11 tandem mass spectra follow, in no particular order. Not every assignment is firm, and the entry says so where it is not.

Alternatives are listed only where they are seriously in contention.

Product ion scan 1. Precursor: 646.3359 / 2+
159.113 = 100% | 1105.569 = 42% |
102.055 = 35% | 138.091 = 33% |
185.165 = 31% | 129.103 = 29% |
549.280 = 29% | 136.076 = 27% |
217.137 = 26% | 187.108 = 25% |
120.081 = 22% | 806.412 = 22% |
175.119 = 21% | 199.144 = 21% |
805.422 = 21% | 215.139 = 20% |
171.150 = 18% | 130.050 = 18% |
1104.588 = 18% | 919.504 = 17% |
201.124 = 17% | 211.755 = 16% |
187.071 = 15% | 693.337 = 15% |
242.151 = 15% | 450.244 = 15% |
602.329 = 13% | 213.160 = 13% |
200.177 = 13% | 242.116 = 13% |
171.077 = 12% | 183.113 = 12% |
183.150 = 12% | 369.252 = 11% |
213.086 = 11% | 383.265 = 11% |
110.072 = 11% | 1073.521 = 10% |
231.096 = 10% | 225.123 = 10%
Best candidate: SVGELLQN[Deamidated]QFR (likely); else SVGELLQ[Deamidated]NQFR (long shot); else SVGELLQNQ[Deamidated]FR (long shot)
Protein match: DNA-directed RNA polymerase subunit beta (rpoB, P37870)
Interpreted peaks, assuming the first: 175.119 y1; 450.244 y3; 693.337 y5; 806.412 y6; 919.504 y7; 1105.569 y9; 187.108 b2; 159.113 a2; 102.055 E immonium; 120.081 F immonium

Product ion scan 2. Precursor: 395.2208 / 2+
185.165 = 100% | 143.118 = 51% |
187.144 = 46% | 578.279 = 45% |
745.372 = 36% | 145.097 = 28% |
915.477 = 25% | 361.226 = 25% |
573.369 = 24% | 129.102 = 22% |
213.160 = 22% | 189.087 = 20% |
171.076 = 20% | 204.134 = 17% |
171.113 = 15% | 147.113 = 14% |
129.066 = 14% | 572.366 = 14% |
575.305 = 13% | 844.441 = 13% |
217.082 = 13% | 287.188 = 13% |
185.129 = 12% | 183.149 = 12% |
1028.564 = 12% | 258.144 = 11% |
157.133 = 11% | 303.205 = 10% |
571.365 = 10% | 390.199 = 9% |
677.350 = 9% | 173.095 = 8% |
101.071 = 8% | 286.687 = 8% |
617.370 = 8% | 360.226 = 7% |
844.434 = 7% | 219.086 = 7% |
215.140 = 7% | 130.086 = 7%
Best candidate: TLEE[Methyl]VGK (long shot); else TLE[Methyl]EVGK (long shot)
Interpreted peaks, assuming the first: 147.113 y1; 204.134 y2; 303.205 y3; 575.305 y5; 215.140 b2; 129.102 y1-H2O; 130.086 y1-NH3; 187.144 a2

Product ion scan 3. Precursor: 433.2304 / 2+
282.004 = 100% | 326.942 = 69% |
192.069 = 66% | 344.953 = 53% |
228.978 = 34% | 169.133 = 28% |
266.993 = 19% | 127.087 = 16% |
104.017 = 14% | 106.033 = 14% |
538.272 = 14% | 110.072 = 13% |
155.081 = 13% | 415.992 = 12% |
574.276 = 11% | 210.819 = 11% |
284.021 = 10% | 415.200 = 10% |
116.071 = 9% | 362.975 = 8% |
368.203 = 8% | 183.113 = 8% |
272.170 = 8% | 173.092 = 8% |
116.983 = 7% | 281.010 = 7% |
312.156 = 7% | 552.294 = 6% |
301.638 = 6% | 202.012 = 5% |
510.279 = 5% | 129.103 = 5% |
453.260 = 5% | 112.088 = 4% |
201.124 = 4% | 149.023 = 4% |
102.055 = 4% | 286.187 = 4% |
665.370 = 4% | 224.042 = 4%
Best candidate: E[Methyl]ALEHPR (long shot); else EALE[Methyl]HPR (long shot)
Interpreted peaks, assuming the first: 272.170 y2; 538.272 y4; 116.071 a1; 102.055 E immonium; 110.072 H immonium; 112.088 R-NH3 immonium

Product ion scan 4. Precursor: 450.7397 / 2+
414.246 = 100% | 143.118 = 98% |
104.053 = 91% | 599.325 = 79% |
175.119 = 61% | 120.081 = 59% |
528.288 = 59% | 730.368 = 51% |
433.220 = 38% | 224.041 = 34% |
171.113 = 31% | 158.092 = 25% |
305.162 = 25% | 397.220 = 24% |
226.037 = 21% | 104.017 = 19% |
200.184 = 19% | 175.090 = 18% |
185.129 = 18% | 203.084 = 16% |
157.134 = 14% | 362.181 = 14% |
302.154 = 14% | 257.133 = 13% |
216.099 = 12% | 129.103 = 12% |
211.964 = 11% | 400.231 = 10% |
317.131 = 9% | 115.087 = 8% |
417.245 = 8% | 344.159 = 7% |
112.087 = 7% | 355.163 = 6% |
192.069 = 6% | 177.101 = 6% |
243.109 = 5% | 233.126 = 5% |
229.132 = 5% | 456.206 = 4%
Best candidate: GLMANPAGR[Methyl] (long shot)
Interpreted peaks: 414.246 y4; 528.288 y5; 599.325 y6; 730.368 y7; 171.113 b2; 302.154 b3; 229.132 y2-NH3; 397.220 y4-NH3; 143.118 a2; 175.090 internal MA-CO; 203.084 internal MA; 104.053 M immonium

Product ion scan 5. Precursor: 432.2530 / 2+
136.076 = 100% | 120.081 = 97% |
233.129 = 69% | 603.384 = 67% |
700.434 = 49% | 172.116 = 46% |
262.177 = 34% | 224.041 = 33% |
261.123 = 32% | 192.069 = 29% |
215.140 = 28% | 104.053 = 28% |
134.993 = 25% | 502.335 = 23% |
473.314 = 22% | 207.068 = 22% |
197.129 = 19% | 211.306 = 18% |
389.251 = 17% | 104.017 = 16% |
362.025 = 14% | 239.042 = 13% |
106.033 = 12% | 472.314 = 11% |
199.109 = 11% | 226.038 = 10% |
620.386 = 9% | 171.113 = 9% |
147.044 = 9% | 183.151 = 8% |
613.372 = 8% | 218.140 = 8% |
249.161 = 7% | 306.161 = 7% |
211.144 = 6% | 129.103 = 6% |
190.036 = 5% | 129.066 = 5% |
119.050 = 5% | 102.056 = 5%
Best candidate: YPTLSLR[Methyl] (very likely)
Modified residues: methylation on R7 | Molecular formula: C40H66N10O11 | Intensity explained: 38% | Protein match: Isoleucine--tRNA ligase (ileS, Q45477)
Interpreted peaks: 389.251 y3; 502.335 y4; 603.384 y5; 700.434 y6; 261.123 b2; 233.129 a2; 136.076 Y immonium

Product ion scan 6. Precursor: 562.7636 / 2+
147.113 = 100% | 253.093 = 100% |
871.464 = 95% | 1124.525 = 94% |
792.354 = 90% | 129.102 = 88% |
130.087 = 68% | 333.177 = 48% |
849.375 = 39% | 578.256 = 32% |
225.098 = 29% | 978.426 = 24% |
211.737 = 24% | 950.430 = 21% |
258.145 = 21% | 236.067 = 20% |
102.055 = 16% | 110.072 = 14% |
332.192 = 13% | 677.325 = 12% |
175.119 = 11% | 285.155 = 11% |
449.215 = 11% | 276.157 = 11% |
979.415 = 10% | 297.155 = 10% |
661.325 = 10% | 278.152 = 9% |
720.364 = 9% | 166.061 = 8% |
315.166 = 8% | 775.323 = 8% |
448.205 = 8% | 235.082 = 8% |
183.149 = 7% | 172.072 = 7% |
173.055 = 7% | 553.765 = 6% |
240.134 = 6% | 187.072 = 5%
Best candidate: RYEEVDGQ[Deamidated]K (near certain)
Modified residues: deamidation on Q8 | Molecular formula: C47H73N13O19 | Intensity explained: 62% | Protein match: DNA-directed RNA polymerase subunit beta (rpoB, P37870)
Interpreted peaks: 147.113 y1; 276.157 y2; 333.177 y3; 448.205 y4; 449.215 b3; 578.256 b4; 677.325 b5; 792.354 b6; 849.375 b7; 978.426 b8; 129.102 y1-H2O; 130.087 y1-NH3; 258.145 y2-H2O; 315.166 y3-H2O; 775.323 b6-NH3; 553.765 precursor-H2O 2+; 1124.525 precursor; 173.055 internal DG; 187.072 internal GQ[Deamidated]; 102.055 E immonium

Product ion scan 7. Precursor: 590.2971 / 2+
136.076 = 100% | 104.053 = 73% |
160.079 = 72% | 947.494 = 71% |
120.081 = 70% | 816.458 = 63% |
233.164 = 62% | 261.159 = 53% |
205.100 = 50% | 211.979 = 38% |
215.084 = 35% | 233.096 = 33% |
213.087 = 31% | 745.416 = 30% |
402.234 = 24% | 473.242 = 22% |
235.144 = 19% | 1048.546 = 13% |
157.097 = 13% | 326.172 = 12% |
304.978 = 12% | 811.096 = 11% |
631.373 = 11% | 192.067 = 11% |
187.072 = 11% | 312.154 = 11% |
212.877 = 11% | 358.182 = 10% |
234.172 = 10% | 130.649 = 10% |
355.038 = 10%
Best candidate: MTMANSLE[Methyl]LR (likely); else MTMANSLELR[Methyl] (long shot)
Protein match: Asparagine synthetase [glutamine-hydrolyzing] 1 (asnB, P54420)
Interpreted peaks, assuming the first: 631.373 y5; 745.416 y6; 816.458 y7; 947.494 y8; 1048.546 y9; 233.096 b2; 215.084 b2-H2O; 205.100 a2; 104.053 M immonium

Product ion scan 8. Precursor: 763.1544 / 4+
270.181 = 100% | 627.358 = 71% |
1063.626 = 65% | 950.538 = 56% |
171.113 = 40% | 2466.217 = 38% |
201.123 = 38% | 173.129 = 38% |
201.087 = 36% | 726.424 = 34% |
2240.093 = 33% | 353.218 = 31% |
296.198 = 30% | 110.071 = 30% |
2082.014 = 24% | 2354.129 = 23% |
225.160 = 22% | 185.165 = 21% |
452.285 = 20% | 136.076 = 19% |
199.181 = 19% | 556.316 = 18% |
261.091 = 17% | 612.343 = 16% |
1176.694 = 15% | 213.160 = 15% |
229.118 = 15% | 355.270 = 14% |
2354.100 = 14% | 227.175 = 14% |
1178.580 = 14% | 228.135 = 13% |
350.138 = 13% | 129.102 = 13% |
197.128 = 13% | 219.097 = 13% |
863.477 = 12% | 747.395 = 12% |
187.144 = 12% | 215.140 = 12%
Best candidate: no reliable match

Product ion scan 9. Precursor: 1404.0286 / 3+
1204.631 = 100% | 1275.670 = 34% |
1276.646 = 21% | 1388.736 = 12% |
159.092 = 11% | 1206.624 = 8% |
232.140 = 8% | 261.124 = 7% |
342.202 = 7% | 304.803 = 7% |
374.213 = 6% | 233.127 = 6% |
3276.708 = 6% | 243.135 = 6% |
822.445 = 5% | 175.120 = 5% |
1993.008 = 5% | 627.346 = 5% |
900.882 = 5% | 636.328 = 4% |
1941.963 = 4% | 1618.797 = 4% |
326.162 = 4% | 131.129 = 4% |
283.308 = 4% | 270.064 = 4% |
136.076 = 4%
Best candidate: EIVWVQEEPQNMGAWGYISPYLTEIAPEGVSVQYIGR via the M+1 peak (very likely)
Modified residues: none | Molecular formula: C193H286N46O58S | Intensity explained: 70% | Protein match: 2-oxoglutarate dehydrogenase E1 component (odhA, P23129)
Interpreted peaks: 175.120 y1; 232.140 y2; 822.445 y7; 1204.631 y11; 1275.670 y12; 1206.624 y22 2+; 243.135 b2; 342.202 b3; 627.346 b5; 233.127 internal PY-CO; 261.124 internal PY; 136.076 Y immonium; 159.092 W immonium

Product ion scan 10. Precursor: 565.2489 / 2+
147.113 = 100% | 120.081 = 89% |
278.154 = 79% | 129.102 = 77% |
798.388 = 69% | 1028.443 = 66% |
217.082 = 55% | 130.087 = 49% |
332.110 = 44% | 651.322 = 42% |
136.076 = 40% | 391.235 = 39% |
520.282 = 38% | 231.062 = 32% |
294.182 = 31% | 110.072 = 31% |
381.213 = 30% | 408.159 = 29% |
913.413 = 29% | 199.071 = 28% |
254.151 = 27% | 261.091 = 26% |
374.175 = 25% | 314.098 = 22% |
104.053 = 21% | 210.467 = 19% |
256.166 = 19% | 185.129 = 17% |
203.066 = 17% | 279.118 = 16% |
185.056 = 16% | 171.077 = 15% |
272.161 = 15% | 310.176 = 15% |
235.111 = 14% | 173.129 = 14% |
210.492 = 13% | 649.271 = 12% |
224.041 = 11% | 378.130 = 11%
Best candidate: TN[Deamidated]DFMEIMK (near certain)
Modified residues: deamidation on N2 | Molecular formula: C48H76N10O17S2 | Intensity explained: 75% | Protein match: Putative NAD(P)H nitroreductase YdgI (ydgI, P96707)
Interpreted peaks: 147.113 y1; 278.154 y2; 391.235 y3; 520.282 y4; 651.322 y5; 798.388 y6; 913.413 y7; 1028.443 y8; 217.082 b2; 332.110 b3; 129.102 y1-H2O; 130.087 y1-NH3; 199.071 b2-H2O; 314.098 b3-H2O; 203.066 internal N[Deamidated]D-CO; 231.062 internal N[Deamidated]D; 261.091 internal ME; 279.118 internal FM; 374.175 internal MEI; 378.130 internal N[Deamidated]DF; 408.159 internal FME; 104.053 M immonium; 120.081 F immonium

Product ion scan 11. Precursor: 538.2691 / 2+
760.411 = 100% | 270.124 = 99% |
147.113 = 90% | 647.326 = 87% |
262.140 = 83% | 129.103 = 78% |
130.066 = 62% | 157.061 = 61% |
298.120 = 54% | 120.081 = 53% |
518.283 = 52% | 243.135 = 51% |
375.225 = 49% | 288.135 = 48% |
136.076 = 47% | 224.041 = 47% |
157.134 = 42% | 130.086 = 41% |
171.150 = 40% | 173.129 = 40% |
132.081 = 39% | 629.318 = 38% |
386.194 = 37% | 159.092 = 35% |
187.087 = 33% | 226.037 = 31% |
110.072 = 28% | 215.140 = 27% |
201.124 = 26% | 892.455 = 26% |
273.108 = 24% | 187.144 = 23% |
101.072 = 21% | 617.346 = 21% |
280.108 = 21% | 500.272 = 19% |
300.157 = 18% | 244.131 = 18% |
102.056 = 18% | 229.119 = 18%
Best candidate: EWLEE[Methyl]LDK (very likely)
Modified residues: methylation on E5 | Molecular formula: C49H74N10O17 | Intensity explained: 57% | Protein match: tRNA hydroxylation protein P1 (trhP1, O32034)
Interpreted peaks: 147.113 y1; 262.140 y2; 375.225 y3; 518.283 y4; 647.326 y5; 760.411 y6; 129.103 y1-H2O; 130.086 y1-NH3; 244.131 y2-H2O; 500.272 y4-H2O; 629.318 y5-H2O; 298.120 b2-H2O; 102.056 a1; 288.135 a2; 201.124 internal LD-CO; 215.140 internal LE-CO; 229.119 internal LD; 243.135 internal LE; 273.108 internal EE[Methyl]; 386.194 internal LEE[Methyl]; 159.092 W immonium

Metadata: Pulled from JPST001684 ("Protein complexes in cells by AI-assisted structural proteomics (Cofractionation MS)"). The sample was taken from Bacillus subtilis subsp. subtilis str. 168. Protease: trypsin. MS used: Q Exactive.